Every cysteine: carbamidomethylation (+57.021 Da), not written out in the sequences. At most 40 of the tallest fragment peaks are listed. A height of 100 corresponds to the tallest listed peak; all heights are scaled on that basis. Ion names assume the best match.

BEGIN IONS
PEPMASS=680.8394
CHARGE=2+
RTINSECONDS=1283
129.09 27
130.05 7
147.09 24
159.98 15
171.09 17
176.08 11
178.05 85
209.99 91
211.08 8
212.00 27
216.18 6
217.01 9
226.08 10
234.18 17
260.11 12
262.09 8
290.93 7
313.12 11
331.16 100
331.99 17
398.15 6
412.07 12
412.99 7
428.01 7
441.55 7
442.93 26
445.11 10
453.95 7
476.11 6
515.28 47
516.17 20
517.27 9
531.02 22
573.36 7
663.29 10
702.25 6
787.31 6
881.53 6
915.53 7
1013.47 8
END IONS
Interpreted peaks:
- y1, 147.09
- y2, 234.18
- y3, 331.16
- y7, 787.31
- y8, 915.53
- y9(2+), 515.28
- b2, 217.01
- b6, 702.25
- y1-H2O, 129.09
- y2-H2O, 216.18
- y3-H2O, 313.12
- b4-H2O, 428.01
- b9-NH3, 1013.47
Best candidate: TDDNKQNTLPSK (confidence 99%)
PTMs: none | Formula: C55H93N17O23 | Share of listed intensity explained: 37% | Cleavages seen: 8 of 11 | Measured neutral mass: 1359.664 Da | Termini: one end was not made by the enzyme | Residues the ladder does not order: T1-D2, N7-L9

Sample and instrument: The digest was prepared with trypsin. How were the ions fragmented? By HCD. Fragment tolerance: 0.5 m/z.